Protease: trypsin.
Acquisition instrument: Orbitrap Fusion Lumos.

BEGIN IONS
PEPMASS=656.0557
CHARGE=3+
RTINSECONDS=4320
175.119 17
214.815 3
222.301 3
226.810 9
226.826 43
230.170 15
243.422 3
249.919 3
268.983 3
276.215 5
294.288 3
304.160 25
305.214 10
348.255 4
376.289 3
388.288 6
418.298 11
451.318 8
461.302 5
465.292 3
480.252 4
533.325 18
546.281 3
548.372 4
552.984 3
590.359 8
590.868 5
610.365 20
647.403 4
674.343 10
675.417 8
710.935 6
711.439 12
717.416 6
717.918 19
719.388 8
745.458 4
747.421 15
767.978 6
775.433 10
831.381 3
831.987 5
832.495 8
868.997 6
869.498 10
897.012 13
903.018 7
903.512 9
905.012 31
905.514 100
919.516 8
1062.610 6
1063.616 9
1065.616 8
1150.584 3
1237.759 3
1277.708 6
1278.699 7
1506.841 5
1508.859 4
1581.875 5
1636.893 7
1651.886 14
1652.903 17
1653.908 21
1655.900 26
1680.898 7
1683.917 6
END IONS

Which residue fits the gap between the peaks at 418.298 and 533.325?
The difference is 115.027, which corresponds to aspartate (D), residue mass 115.027.

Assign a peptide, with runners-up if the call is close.
[TMTpro]-LDVDK[TMTpro]LGALEER - very strong, 99%

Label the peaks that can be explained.
175.119 [y1], 304.160 [y2], 305.214 [cleaved tag], 418.298 [b1], 533.325 [b2], 546.281 [y4], 590.359 [b5^2+], 610.365 [y8^2+], 647.403 [internal VDK[TMTpro]], 674.343 [y6], 675.417 [b7^2+], 710.935 [b8^2+], 717.416 [y10^2+], 747.421 [b4]

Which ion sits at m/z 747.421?
m/z 747.421 is b4: the first 4 residues (LDVD), charge 1+.